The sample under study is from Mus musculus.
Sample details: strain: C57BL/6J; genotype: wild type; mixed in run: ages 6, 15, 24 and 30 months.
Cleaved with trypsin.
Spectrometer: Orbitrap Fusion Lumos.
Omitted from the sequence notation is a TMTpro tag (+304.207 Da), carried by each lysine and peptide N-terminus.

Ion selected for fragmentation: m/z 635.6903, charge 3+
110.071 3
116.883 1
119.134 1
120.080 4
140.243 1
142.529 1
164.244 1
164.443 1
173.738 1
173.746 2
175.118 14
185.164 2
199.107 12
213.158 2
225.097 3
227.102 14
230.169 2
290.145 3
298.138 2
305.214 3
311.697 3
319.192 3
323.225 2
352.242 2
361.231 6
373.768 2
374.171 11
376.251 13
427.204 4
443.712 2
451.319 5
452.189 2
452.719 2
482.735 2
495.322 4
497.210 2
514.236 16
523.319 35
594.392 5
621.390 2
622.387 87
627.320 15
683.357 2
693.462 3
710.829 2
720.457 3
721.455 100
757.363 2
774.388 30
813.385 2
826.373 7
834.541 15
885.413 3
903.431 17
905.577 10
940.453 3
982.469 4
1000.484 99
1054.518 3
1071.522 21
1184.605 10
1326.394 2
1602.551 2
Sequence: AFVVLAPEFLSHDR - almost certain
PTMs: only the fixed ones; Formula: C83[13C]7H138N20[15N]2O23; Theoretical neutral mass: 1904.0481 Da; Precursor mass error: +0.5 ppm; Share of listed intensity explained: 89%; Bonds covered: 13 of 13; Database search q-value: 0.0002; Precursor neutral mass: 1904.049 Da; Stretches of unproven order: none
Peak assignments: 110.071 -> imm(H), 120.080 -> imm(F), 175.118 -> y1, 185.164 -> int. VL-CO, 199.107 -> int. PE-CO, 213.158 -> int. VL, 225.097 -> int. SH, 227.102 -> int. PE, 290.145 -> y2, 298.138 -> int. APE, 305.214 -> intact tag, 374.171 -> int. PEF, 376.251 -> b1, 427.204 -> y3, 495.322 -> a2, 497.210 -> y4-NH3, 514.236 -> y4, 523.319 -> b2, 594.392 -> a3, 622.387 -> b3, 627.320 -> y5, 683.357 -> y12-NH3²⁺, 693.462 -> a4, 721.455 -> b4, 757.363 -> y6-NH3, 774.388 -> y6, 834.541 -> b5, 885.413 -> y7-H2O, 903.431 -> y7, 905.577 -> b6, 982.469 -> y8-H2O, 1000.484 -> y8, 1071.522 -> y9, 1184.605 -> y10